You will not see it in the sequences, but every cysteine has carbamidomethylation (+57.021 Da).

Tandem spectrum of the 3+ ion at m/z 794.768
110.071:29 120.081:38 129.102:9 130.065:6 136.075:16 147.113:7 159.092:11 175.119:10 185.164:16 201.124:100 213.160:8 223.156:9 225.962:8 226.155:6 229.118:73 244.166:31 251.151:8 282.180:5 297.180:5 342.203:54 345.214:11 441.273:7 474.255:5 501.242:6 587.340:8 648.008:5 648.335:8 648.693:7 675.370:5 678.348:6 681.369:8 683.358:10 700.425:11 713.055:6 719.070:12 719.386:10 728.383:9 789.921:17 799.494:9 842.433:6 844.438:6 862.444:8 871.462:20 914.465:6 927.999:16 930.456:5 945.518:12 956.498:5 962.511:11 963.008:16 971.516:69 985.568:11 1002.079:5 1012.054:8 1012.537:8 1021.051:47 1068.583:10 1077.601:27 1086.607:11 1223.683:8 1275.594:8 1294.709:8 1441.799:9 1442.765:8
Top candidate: DILVSLYHFAHTWVLLETPK, 0.99
PTMs: none
Calculated mass: 2381.2784 Da
Explained intensity: 79%
Bond coverage: 18 of 19
Neutral mass: 2381.282 Da
Residues whose order the peaks leave open: D1-I2
Ion assignments: 110.071 is imm H; 120.081 is imm F; 129.102 is y1-H2O; 136.075 is imm Y; 147.113 is y1; 159.092 is imm W; 185.164 is internal LV-CO; 201.124 is a2; 213.160 is internal LV; 226.155 is y2-H2O; 229.118 is b2; 244.166 is y2; 342.203 is b3; 345.214 is y3; 441.273 is b4; 474.255 is y4; 501.242 is internal SLYH; 587.340 is y5; 700.425 is y6; 789.921 is y13^2; 799.494 is y7; 862.444 is y14-H2O^2; 871.462 is y14^2; 927.999 is y15^2; 962.511 is y16-H2O^2; 963.008 is y16-NH3^2; 971.516 is y16^2; 985.568 is y8; 1012.054 is y17-H2O^2; 1012.537 is y17-NH3^2; 1021.051 is y17^2; 1068.583 is y18-H2O^2; 1077.601 is y18^2; 1086.607 is y9; 1223.683 is y10; 1294.709 is y11; 1441.799 is y12

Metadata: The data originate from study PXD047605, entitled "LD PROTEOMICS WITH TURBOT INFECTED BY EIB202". This sample is of Scophthalmus maximus origin. The sample: material: liver lipid droplets; time: 48 hours post-injection; treatment: PBS injection (control). For digestion, trypsin was used. Fragmentation was carried out by HCD, with Q Exactive HF as the instrument.